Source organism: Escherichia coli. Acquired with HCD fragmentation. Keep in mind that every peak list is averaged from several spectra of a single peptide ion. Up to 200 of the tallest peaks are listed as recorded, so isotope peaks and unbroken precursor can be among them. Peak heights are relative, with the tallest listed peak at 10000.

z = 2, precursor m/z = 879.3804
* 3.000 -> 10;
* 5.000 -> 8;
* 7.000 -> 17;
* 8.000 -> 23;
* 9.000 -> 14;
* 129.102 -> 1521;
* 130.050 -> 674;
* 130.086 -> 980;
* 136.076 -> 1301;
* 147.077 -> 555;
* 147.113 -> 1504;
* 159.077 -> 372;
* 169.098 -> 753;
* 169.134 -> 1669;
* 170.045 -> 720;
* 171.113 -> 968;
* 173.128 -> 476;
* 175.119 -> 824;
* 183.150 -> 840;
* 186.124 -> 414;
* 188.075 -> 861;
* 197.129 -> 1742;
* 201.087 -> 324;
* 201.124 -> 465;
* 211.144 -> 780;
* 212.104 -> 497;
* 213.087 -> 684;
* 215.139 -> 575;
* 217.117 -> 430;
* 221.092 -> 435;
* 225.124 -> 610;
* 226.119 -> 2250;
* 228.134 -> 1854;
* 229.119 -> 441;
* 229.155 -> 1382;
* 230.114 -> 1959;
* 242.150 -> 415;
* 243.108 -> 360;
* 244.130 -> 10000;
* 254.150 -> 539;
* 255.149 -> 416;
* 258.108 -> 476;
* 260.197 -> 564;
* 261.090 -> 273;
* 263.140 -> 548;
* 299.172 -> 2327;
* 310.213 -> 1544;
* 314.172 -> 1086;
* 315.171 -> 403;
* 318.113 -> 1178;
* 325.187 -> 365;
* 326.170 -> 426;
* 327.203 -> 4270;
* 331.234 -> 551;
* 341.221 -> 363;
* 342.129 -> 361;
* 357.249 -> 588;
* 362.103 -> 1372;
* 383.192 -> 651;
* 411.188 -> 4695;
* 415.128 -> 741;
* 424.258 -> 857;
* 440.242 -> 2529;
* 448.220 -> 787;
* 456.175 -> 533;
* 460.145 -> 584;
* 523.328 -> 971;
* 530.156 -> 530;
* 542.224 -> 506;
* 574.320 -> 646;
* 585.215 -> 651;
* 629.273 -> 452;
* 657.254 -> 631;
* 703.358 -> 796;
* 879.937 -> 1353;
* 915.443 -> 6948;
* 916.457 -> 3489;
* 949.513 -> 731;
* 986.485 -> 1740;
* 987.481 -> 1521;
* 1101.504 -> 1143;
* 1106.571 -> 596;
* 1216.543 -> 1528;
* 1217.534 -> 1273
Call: E[Glu->pyro-Glu]LGEMDDAPDENEALK
Chance of being right: 0.99
PTMs: cyclisation to pyroglutamate on E1
Molecular formula: C72H112N18O31S
Calculated mass: 1756.7462 Da
Explained intensity: 42%
Bonds covered: 11 of 15
Organism: Escherichia coli
Stretches of unproven order: E1-L2, G3-E4, P9-D10, N12-E13
Labelled peaks: 129.102 y1-H2O; 130.086 y1-NH3; 147.113 y1; 197.129 a2; 225.124 b2; 254.150 a3; 260.197 y2; 314.172 internal-EAL; 315.171 internal-EAL iso1; 318.113 internal-GEM; 331.234 y3; 342.129 internal-PDE; 362.103 internal-MDD; 383.192 a4; 411.188 b4; 456.175 internal-PDEN; 542.224 b5; 574.320 y5; 585.215 internal-PDENE; 657.254 b6; 703.358 y6; 915.443 y8; 916.457 y8 iso1; 986.485 y9; 987.481 y9 iso1; 1101.504 y10; 1216.543 y11; 1217.534 y11 iso1